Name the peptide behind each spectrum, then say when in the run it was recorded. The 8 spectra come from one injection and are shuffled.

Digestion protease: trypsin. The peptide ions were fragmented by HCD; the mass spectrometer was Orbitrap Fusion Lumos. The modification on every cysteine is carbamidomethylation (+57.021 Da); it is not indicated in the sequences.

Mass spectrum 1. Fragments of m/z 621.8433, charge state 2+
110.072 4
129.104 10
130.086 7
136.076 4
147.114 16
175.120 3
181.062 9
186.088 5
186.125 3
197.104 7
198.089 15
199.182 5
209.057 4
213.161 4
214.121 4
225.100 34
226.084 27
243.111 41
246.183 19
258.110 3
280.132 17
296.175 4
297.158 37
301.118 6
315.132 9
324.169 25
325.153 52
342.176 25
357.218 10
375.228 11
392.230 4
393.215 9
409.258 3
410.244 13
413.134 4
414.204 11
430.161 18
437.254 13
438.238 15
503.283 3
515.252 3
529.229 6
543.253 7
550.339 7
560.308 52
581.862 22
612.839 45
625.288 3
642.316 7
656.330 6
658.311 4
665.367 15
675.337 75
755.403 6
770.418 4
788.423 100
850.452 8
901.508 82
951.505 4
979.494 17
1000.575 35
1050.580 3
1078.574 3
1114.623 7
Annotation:
147.114 → y1
246.183 → y2
375.228 → y3
503.283 → y4
560.308 → y5
675.337 → y6
788.423 → y7
901.508 → y8
1000.575 → y9
1114.623 → y10
243.111 → b2
342.176 → b3
129.104 → y1-H2O
130.086 → y1-NH3
357.218 → y3-H2O
658.311 → y6-NH3
770.418 → y7-H2O
225.100 → b2-H2O
226.084 → b2-NH3
324.169 → b3-H2O
325.153 → b3-NH3
437.254 → b4-H2O
438.238 → b4-NH3
550.339 → b5-H2O
665.367 → b6-H2O
850.452 → b8-H2O
979.494 → b9-H2O
612.839 → parent-H2O²⁺
186.088 → internal-GQ
186.125 → internal-NV-CO
213.161 → internal-VL
214.121 → internal-NV
258.110 → internal-QE
301.118 → internal-DGQ
315.132 → internal-GQE
414.204 → internal-LDGQ
430.161 → internal-DGQE
Interpretation: QNVLLDGQEVK
Estimated probability: 99%
Alternatives: none in contention
Eluted at 48.3 min

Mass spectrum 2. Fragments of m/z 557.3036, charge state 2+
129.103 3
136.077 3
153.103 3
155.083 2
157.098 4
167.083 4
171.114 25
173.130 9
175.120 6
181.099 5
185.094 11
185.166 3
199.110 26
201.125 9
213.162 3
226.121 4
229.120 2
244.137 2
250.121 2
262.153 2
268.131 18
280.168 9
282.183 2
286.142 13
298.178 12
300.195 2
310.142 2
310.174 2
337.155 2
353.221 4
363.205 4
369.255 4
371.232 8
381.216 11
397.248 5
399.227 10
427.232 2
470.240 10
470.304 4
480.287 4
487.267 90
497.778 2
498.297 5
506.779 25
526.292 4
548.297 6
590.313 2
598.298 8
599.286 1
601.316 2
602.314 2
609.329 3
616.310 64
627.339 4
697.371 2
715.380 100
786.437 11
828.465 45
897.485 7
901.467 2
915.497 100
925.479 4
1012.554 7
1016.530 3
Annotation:
175.120 → y1
262.153 → y2
487.267 → y4
616.310 → y5
715.380 → y6
828.465 → y7
915.497 → y8
1012.554 → y9
506.779 → y9²⁺
199.110 → b2
286.142 → b3
399.227 → b4
498.297 → b5
627.339 → b6
470.240 → y4-NH3
598.298 → y5-H2O
599.286 → y5-NH3
697.371 → y6-H2O
897.485 → y8-H2O
497.778 → y9-H2O²⁺
181.099 → b2-H2O
268.131 → b3-H2O
381.216 → b4-H2O
480.287 → b5-H2O
609.329 → b6-H2O
171.114 → a2
371.232 → a4
470.304 → a5
548.297 → parent-H2O²⁺
157.098 → internal-PS-CO
167.083 → internal-PS-H2O
173.130 → internal-SL-CO
185.094 → internal-PS
185.166 → internal-LV-CO
201.125 → internal-SL
213.162 → internal-LV
226.121 → internal-PQ
229.120 → internal-VE
280.168 → internal-PSL-H2O
282.183 → internal-SLV-H2O
298.178 → internal-PSL
300.195 → internal-SLV
397.248 → internal-PSLV
526.292 → internal-PSLVE
Interpretation: TPSLVEPQSR
Estimated probability: 99%
Alternatives: none in contention
Eluted at 40.0 min

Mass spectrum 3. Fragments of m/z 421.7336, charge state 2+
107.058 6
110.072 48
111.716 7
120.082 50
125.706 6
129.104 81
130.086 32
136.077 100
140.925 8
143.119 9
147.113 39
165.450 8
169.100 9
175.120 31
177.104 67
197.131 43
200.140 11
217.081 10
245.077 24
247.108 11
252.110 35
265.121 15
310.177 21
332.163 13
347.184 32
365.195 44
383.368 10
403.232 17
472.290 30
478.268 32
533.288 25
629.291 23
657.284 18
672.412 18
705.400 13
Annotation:
147.113 → y1
310.177 → y2
478.268 → y4
705.400 → y6
252.110 → b2
365.195 → b3
533.288 → b5
129.104 → y1-H2O
130.086 → y1-NH3
347.184 → b3-H2O
169.100 → internal-PA
332.163 → internal-PAY
110.072 → Imm-H
136.077 → Imm-Y
Interpretation: HNIPAYK
Estimated probability: 99%
Alternatives: none in contention
Eluted at 17.9 min

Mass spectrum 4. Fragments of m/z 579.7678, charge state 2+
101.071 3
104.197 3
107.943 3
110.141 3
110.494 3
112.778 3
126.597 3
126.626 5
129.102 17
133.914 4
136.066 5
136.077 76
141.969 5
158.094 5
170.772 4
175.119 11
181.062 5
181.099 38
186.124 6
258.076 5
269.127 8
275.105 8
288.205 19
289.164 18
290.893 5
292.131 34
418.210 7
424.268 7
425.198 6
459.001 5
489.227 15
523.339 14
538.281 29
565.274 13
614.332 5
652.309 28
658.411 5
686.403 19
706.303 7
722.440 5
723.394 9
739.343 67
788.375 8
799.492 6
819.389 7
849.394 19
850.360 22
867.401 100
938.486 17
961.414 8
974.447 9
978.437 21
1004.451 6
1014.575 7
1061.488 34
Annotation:
175.119 → y1
289.164 → y3
418.210 → y4
565.274 → y5
652.309 → y6
739.343 → y7
867.401 → y8
292.131 → b2
158.094 → y1-NH3
849.394 → y8-H2O
425.198 → y8-H2O²⁺
978.437 → y9-NH3
489.227 → y9-H2O²⁺
275.105 → b2-NH3
101.071 → Imm-Q
136.077 → Imm-Y
Interpretation: YQQSSFEGGR
Estimated probability: 99%
Alternatives: none in contention
Eluted at 24.8 min

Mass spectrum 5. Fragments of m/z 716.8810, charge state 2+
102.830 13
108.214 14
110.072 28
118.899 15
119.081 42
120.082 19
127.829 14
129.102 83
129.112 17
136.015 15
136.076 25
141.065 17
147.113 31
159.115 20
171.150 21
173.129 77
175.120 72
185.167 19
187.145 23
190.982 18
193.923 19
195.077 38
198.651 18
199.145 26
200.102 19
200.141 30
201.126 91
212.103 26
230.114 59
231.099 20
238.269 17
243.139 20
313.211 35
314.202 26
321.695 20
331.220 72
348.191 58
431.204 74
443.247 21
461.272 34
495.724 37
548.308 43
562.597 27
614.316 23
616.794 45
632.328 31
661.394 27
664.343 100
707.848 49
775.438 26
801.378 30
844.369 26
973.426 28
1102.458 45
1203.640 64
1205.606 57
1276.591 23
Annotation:
147.113 → y1
348.191 → y3
461.272 → y4
548.308 → y5
661.394 → y6
775.438 → y7
1203.640 → y11
230.114 → b2
129.102 → y1-H2O
212.103 → b2-H2O
Interpretation: TQSNNLNLSLSNK
Estimated probability: 99%
Alternatives: none in contention
Eluted at 48.1 min

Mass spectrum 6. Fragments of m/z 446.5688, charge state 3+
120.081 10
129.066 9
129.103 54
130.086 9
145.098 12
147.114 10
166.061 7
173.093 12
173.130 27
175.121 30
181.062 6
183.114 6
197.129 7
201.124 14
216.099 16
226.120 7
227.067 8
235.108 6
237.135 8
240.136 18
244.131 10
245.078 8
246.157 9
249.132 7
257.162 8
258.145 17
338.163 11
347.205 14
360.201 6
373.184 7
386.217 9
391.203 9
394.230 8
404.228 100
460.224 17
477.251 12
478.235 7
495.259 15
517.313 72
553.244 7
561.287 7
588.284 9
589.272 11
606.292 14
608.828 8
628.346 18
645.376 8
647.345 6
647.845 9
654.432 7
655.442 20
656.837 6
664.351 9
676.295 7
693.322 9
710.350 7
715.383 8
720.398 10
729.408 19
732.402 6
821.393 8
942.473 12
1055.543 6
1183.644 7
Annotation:
175.121 → y1
246.157 → y2
347.205 → y3
404.228 → y4
517.313 → y5
645.376 → y6
732.402 → y7
244.131 → b2
391.203 → b3
478.235 → b4
606.292 → b5
693.322 → b6
821.393 → b7
386.217 → y4-H2O
628.346 → y6-NH3
715.383 → y7-NH3
226.120 → b2-H2O
373.184 → b3-H2O
460.224 → b4-H2O
588.284 → b5-H2O
589.272 → b5-NH3
676.295 → b6-NH3
338.163 → b6-H2O²⁺
145.098 → internal-TA-CO
173.093 → internal-TA
216.099 → internal-SQ
235.108 → internal-FS
120.081 → Imm-F
Interpretation: KDFSQSQLGTAR
Estimated probability: 99%
Alternatives: none in contention
Eluted at 27.7 min

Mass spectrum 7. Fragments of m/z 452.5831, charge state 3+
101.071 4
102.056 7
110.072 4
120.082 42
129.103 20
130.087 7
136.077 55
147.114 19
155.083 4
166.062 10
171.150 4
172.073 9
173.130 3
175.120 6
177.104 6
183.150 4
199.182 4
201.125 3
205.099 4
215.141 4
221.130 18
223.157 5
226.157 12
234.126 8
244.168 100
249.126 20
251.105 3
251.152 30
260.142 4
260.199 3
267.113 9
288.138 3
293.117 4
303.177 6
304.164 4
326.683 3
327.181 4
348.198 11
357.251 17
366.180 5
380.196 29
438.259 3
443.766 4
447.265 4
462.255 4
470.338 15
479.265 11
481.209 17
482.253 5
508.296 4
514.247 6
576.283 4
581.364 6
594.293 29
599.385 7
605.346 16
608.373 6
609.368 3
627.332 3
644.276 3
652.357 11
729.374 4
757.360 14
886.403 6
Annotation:
147.114 → y1
244.168 → y2
357.251 → y3
470.338 → y4
599.385 → y5
251.152 → b2
380.196 → b3
479.265 → b4
594.293 → b5
757.360 → b6
886.403 → b7
129.103 → y1-H2O
130.087 → y1-NH3
226.157 → y2-H2O
581.364 → y5-H2O
576.283 → b5-H2O
223.157 → a2
267.113 → internal-HE
293.117 → internal-YE
366.180 → internal-HEV
481.209 → internal-HEVD
102.056 → Imm-E
110.072 → Imm-H
136.077 → Imm-Y
Interpretation: IHEVDYEILPK
Estimated probability: 99%
Alternatives: none in contention
Eluted at 52.4 min

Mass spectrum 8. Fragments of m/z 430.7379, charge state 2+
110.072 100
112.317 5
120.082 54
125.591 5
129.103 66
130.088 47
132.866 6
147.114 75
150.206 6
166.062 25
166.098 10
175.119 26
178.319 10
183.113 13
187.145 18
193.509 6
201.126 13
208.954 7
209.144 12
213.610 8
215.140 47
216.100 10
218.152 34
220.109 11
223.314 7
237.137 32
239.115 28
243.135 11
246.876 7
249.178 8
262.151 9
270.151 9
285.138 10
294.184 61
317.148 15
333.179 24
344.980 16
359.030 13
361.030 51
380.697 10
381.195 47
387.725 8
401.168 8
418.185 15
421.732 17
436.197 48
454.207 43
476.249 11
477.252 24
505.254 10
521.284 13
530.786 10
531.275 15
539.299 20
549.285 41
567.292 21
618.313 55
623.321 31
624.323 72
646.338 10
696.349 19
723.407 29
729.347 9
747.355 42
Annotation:
147.114 → y1
294.184 → y2
723.407 → y6
239.115 → b2
454.207 → b4
567.292 → b5
129.103 → y1-H2O
130.088 → y1-NH3
436.197 → b4-H2O
549.285 → b5-H2O
696.349 → b6-H2O
539.299 → a5
421.732 → parent-H2O²⁺
317.148 → internal-TNT
110.072 → Imm-H
120.082 → Imm-F
Interpretation: HTNTIFK
Estimated probability: 95%
Alternatives: none in contention
Eluted at 18.4 min